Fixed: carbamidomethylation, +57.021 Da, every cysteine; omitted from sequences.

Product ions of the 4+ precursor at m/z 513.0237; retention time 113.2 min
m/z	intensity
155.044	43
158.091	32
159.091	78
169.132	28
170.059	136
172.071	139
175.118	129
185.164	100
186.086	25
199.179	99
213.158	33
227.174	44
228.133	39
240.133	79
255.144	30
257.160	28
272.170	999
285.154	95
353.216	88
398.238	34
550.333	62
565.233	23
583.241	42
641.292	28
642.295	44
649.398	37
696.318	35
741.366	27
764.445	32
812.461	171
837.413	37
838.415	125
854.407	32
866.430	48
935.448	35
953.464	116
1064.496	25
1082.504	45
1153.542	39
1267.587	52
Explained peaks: y1 +R (175.118), y2 +P (272.170), y7 (854.407), b2 +GN (172.071), b3 +L (285.154), b4 +L (398.238), y1-NH3 (158.091), y2-NH3 (255.144), b2-NH3 (155.044), a3 (257.160), NA internal (186.086), LL-CO internal (199.179), LL internal (227.174), NL internal (228.133)
Matches: {"GNLLINAESGLLSHDKDPR": 0.90}
PTMs: none
Theoretical neutral mass: 2048.0651 Da
Mass error: +0.3 ppm
Share of listed intensity explained: 53%
Cleavages seen: 6 of 18
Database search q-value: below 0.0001
From protein: Synaptotagmin-11 (Syt11, Q9R0N3)
Taxon: Mus musculus
Measured neutral mass: 2048.066 Da
Order taken from the database: G1-N2, I5-L12, S13-D17

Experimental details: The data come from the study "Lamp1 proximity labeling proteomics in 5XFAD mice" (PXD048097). Biological source: Mus musculus. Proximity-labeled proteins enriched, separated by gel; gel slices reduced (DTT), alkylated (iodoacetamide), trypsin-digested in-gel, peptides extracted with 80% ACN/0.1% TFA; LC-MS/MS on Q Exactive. Recorded for this sample: treatment: proximity labeling with Lamp1 bait. Proteolytic enzyme: trypsin. Instrument: Q Exactive, HCD.